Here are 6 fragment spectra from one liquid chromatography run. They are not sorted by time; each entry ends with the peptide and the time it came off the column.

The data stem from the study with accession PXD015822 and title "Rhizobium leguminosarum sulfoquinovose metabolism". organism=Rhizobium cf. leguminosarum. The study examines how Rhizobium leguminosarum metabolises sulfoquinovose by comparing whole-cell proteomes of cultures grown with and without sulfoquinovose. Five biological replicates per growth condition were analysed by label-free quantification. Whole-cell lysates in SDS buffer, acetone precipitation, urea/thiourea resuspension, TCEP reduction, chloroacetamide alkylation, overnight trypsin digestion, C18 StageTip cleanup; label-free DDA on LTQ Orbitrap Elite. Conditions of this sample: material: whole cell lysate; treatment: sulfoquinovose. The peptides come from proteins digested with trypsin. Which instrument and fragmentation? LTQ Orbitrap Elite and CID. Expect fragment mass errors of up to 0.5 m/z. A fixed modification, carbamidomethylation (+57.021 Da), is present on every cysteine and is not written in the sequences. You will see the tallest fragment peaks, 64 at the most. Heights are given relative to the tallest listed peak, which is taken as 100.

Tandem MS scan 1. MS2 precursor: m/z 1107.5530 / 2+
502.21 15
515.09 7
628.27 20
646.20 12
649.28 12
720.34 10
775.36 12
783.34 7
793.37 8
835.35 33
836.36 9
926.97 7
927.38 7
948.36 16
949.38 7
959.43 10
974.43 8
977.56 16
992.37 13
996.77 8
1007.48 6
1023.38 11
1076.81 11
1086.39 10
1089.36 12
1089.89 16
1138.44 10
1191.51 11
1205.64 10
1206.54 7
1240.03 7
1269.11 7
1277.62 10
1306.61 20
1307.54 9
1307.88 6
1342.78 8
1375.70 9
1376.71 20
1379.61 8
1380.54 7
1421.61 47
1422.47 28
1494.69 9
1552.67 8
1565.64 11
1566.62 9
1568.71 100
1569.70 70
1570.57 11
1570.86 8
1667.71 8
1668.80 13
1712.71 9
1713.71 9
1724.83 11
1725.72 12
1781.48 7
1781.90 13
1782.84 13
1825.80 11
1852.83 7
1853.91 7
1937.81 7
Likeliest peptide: FLTAGGVFDDDQIDAFIELK
Estimated confidence: 99%
Explained peaks:
| m/z | ion |
|---|---|
| 502.21 | y(4)+ |
| 649.28 | y(5)+ |
| 720.34 | y(6)+ |
| 835.35 | y(7)+ |
| 948.36 | y(8)+ |
| 1191.51 | y(10)+ |
| 1306.61 | y(11)+ |
| 1421.61 | y(12)+ |
| 1568.71 | y(13)+ |
| 1667.71 | y(14)+ |
| 1724.83 | y(15)+ |
| 1781.90 | y(16)+ |
| 1852.83 | y(17)+ |
| 926.97 | y(17)++ |
| 977.56 | y(18)++ |
| 646.20 | b(7)+ |
| 793.37 | b(8)+ |
| 1023.38 | b(10)+ |
| 1138.44 | b(11)+ |
| 1379.61 | b(13)+ |
| 1494.69 | b(14)+ |
| 1565.64 | b(15)+ |
| 1712.71 | b(16)+ |
| 1825.80 | b(17)+ |
| 628.27 | b(7)-H2O+ |
| 775.36 | b(8)-H2O+ |
| 1937.81 | b(18)-NH3+ |
| 836.36 | y(7)+ 13C |
| 949.38 | y(8)+ 13C |
| 1307.54 | y(11)+ 13C |
| 1380.54 | b(13)+ 13C |
| 1422.47 | y(12)+ 13C |
| 1566.62 | b(15)+ 13C |
| 1569.70 | y(13)+ 13C |
| 1713.71 | b(16)+ 13C |
| 1725.72 | y(15)+ 13C |
| 1782.84 | y(16)+ 13C |
| 1853.91 | y(17)+ 13C |
Retention time: 114.5 min

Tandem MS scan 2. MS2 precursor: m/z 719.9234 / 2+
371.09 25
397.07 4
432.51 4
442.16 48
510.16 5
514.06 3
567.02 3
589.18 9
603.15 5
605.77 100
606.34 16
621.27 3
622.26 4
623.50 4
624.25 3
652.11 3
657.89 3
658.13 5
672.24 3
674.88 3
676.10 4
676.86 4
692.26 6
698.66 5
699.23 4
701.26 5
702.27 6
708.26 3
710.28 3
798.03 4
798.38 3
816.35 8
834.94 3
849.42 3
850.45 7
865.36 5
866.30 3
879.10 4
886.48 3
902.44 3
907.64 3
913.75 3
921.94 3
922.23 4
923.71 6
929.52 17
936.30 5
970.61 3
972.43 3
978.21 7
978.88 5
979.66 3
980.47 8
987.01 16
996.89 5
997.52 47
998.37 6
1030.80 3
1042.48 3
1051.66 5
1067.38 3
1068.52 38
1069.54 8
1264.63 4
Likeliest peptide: DIPAILNLFAPVR
Estimated confidence: 99%
Explained peaks:
| m/z | ion |
|---|---|
| 371.09 | y(3)+ |
| 442.16 | y(4)+ |
| 589.18 | y(5)+ |
| 702.27 | y(6)+ |
| 816.35 | y(7)+ |
| 929.52 | y(8)+ |
| 1042.48 | y(9)+ |
| 605.77 | y(11)++ |
| 397.07 | b(4)+ |
| 510.16 | b(5)+ |
| 850.45 | b(8)+ |
| 997.52 | b(9)+ |
| 1068.52 | b(10)+ |
| 1264.63 | b(12)+ |
| 798.38 | y(7)-H2O+ |
| 980.47 | b(9)-NH3+ |
| 998.37 | b(9)+ 13C |
| 1069.54 | b(10)+ 13C |
Retention time: 117.4 min

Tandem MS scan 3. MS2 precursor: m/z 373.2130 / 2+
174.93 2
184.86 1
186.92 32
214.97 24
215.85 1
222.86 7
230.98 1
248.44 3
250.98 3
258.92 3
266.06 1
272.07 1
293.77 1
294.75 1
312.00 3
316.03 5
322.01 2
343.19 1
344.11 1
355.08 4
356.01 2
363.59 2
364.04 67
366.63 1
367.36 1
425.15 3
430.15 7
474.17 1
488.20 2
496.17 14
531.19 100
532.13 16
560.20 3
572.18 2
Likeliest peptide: TITSAPR
Estimated confidence: 98%
Explained peaks:
| m/z | ion |
|---|---|
| 430.15 | y(4)+ |
| 531.19 | y(5)+ |
| 214.97 | b(2)+ |
| 316.03 | b(3)+ |
| 186.92 | a(2)+ |
| 364.04 | prec-H2O++ |
| 532.13 | y(5)+ 13C |
Retention time: 18.1 min

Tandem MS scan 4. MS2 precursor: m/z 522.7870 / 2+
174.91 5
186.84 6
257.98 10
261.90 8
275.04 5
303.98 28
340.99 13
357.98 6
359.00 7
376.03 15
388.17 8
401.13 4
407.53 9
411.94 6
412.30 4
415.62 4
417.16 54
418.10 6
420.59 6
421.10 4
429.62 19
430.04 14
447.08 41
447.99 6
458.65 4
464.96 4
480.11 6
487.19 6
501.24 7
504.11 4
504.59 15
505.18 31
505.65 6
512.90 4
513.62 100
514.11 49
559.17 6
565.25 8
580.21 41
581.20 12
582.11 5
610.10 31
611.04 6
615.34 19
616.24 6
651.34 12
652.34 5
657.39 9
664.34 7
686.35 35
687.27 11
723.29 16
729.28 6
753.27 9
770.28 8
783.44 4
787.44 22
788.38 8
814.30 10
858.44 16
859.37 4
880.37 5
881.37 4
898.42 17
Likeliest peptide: ADATANLLQK
Estimated confidence: 99%
Explained peaks:
| m/z | ion |
|---|---|
| 275.04 | y(2)+ |
| 388.17 | y(3)+ |
| 501.24 | y(4)+ |
| 615.34 | y(5)+ |
| 686.35 | y(6)+ |
| 787.44 | y(7)+ |
| 858.44 | y(8)+ |
| 429.62 | y(8)++ |
| 487.19 | y(9)++ |
| 257.98 | b(3)+ |
| 359.00 | b(4)+ |
| 657.39 | b(7)+ |
| 770.28 | b(8)+ |
| 898.42 | b(9)+ |
| 340.99 | b(4)-H2O+ |
| 753.27 | b(8)-NH3+ |
| 880.37 | b(9)-H2O+ |
| 513.62 | prec-H2O++ |
| 616.24 | y(5)+ 13C |
| 687.27 | y(6)+ 13C |
| 788.38 | y(7)+ 13C |
| 859.37 | y(8)+ 13C |
Retention time: 31.7 min

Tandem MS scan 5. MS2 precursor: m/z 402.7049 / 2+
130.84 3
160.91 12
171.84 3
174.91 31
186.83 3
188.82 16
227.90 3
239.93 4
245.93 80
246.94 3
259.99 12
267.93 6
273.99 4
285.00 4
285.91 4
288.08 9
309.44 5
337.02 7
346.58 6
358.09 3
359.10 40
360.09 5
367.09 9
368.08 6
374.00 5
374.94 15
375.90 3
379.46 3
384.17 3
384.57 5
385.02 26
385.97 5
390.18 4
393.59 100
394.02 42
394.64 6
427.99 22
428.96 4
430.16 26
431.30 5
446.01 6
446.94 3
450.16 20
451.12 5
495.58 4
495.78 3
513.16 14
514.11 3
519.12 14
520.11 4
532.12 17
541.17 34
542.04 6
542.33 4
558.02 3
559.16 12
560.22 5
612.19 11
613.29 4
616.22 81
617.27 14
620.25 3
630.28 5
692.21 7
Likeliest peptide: GMGEAIAR
Estimated confidence: 99%
Explained peaks:
| m/z | ion |
|---|---|
| 174.91 | y(1)+ |
| 359.10 | y(3)+ |
| 430.16 | y(4)+ |
| 559.16 | y(5)+ |
| 616.22 | y(6)+ |
| 188.82 | b(2)+ |
| 374.94 | b(4)+ |
| 446.01 | b(5)+ |
| 630.28 | b(7)+ |
| 227.90 | b(3)-H2O+ |
| 427.99 | b(5)-H2O+ |
| 612.19 | b(7)-H2O+ |
| 160.91 | a(2)+ |
| 245.93 | b(3)+ or y(2)+ |
| 541.17 | b(6)-H2O+ or y(5)-H2O+ |
| 393.59 | prec-H2O++ |
| 360.09 | y(3)+ 13C |
| 375.90 | b(4)+ 13C |
| 428.96 | b(5)-H2O+ 13C |
| 431.30 | y(4)+ 13C |
| 560.22 | y(5)+ 13C |
| 613.29 | b(7)-H2O+ 13C |
| 617.27 | y(6)+ 13C |
Retention time: 23.2 min

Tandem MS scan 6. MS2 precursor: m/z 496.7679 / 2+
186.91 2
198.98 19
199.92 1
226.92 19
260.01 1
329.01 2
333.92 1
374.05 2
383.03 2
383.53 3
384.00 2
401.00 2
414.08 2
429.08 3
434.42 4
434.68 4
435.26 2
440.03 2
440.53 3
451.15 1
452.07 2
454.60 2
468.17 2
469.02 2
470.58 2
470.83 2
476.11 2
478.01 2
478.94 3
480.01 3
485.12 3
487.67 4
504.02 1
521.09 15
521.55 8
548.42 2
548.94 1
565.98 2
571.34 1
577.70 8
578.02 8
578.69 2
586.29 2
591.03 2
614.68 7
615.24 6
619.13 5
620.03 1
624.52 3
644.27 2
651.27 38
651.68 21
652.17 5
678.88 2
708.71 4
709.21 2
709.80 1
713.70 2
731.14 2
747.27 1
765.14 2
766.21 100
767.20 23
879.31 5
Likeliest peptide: LLFDDLEK
Estimated confidence: 90%
Explained peaks:
| m/z | ion |
|---|---|
| 619.13 | y(5)+ |
| 766.21 | y(6)+ |
| 383.53 | y(6)++ |
| 879.31 | y(7)+ |
| 226.92 | b(2)+ |
| 374.05 | b(3)+ |
| 586.29 | b(5)-H2O+ |
| 198.98 | a(2)+ |
| 487.67 | prec-H2O++ |
| 620.03 | y(5)+ 13C |
| 767.20 | y(6)+ 13C |
Retention time: 69.1 min